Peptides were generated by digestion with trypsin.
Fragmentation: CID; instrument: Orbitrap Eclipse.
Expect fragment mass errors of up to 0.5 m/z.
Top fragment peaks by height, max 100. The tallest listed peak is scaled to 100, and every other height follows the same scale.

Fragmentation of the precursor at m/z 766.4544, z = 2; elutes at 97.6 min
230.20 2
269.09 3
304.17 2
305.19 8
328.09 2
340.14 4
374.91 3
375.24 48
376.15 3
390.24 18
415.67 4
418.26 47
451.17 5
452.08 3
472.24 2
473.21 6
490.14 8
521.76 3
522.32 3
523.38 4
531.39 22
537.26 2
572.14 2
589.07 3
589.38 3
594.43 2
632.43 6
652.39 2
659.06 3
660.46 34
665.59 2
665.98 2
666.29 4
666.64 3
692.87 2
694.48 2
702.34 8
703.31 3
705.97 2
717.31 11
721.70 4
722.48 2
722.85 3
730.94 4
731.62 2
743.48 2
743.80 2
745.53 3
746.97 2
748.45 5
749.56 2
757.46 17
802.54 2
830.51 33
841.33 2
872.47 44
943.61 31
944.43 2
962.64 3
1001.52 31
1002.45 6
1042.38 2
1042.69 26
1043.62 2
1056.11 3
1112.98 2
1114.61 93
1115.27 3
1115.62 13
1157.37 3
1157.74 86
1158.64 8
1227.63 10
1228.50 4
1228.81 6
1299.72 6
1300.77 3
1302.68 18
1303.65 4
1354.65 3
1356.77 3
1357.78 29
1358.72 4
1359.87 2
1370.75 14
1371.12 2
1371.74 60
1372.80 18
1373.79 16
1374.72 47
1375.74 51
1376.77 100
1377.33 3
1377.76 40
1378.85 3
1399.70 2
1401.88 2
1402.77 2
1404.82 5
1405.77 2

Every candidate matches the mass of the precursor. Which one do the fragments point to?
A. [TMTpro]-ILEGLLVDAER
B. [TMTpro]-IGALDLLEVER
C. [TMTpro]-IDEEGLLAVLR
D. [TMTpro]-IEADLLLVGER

A

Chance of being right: 99%
Labelled peaks: y2 (304.17); y3 (375.24); y3 isotope (376.15); a1 (390.24); b1 (418.26); y4-18 (472.24); y4-17 (473.21); y4 (490.14); b2 (531.39); y5 (589.38); a3 (632.43); b3 (660.46); y6 (702.34); y6 isotope (703.31); b4 (717.31); p-18^2+ (757.46); b5 (830.51); y8 (872.47); b6 (943.61); b6 isotope (944.43); y9 (1001.52); y9 isotope (1002.45); b7 (1042.69); b7 isotope (1043.62); y10 (1114.61); b8 (1157.74); b8 isotope (1158.64); b10 (1357.78); b10 isotope (1358.72)